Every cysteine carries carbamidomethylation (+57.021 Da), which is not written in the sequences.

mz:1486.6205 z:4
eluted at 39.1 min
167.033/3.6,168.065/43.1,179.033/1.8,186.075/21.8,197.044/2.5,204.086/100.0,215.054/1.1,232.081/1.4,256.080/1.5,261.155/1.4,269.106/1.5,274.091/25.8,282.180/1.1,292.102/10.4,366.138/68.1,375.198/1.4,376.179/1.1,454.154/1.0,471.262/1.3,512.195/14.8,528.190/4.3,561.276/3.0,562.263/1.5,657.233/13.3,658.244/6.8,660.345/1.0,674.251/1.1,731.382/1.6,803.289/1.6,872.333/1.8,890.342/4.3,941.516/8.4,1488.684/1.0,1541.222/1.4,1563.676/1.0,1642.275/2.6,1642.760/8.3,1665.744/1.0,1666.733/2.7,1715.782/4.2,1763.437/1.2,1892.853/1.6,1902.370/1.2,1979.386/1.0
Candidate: no confident match
Precursor neutral mass: 5942.453 Da

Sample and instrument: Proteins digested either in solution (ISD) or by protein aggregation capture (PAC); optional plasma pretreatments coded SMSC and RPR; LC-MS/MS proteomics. The digest was prepared with trypsin. Fragmented by HCD.